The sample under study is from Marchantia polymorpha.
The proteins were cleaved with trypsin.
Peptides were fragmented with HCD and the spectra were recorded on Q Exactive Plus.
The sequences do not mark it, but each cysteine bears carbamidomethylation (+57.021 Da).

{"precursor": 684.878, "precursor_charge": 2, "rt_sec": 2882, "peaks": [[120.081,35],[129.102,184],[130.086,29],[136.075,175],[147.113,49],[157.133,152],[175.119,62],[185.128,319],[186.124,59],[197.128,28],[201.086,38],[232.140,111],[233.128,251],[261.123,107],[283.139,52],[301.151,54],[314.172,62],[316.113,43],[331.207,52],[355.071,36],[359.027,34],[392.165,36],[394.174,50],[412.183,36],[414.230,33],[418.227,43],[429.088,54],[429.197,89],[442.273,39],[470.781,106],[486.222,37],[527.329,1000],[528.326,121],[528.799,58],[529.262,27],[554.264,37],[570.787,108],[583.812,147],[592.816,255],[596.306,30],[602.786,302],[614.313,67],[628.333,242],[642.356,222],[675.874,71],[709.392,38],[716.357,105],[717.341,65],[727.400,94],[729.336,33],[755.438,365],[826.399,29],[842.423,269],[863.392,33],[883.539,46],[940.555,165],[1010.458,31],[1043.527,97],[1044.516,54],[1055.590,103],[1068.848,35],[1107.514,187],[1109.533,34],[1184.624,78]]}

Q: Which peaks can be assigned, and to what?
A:
y1 +R: 175.119
y2 +G: 232.140
y3 +V: 331.207
y5 +PV: 527.329
y6 +D: 642.356
y7 +L: 755.438
y8 +K: 883.539
y8++: 442.273
y9 +G: 940.555
y9++: 470.781
y10 +D: 1055.590
y11 +E: 1184.624
y11++: 592.816
y12++ +A: 628.333
b2 +LA: 185.128
b3 +E: 314.172
b4 +D: 429.197
b5 +G: 486.222
b6 +K: 614.313
b7 +L: 727.400
b8 +D: 842.423
y11-H2O++: 583.812
b6-H2O: 596.306
b7-H2O: 709.392
a2: 157.133
precursor-H2O++: 675.874
int. GK: 186.124
int. PV: 197.128
int. AE: 201.086
int. DGK: 301.151
int. AED: 316.113

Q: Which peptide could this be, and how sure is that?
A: LAEDGKLDPVVGR, 99%